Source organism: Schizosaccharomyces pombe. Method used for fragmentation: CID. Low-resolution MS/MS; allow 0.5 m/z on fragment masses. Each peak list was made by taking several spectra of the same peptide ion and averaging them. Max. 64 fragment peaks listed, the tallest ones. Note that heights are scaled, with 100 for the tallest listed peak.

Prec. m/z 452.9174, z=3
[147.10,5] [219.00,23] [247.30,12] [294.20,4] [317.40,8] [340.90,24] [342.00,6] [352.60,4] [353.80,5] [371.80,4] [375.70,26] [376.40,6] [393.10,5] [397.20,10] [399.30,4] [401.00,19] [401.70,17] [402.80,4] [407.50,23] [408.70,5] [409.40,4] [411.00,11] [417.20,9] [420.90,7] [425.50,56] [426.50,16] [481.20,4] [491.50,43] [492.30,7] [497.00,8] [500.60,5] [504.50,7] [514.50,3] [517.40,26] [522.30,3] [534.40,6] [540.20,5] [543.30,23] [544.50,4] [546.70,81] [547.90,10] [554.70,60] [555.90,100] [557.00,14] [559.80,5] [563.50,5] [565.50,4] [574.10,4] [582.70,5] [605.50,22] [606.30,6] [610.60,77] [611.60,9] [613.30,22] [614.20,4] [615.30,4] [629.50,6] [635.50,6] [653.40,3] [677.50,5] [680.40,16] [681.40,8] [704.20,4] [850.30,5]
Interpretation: M(ox)VEMGIHILGIK, confident, 98%
PTMs: oxidation on M1 | Elemental formula: C60H105N15O16S2 | Theoretical neutral mass: 1355.7305 Da | Bonds covered: 8 of 11
What each peak is:
mz,ion
147.10,y1
543.30,y5
680.40,y6
340.90,y6²⁺
397.20,y7²⁺
425.50,y8²⁺
491.50,y9²⁺
555.90,y10²⁺
605.50,y11²⁺
247.30,b2
407.50,b7²⁺
219.00,a2
681.40,y6 M+1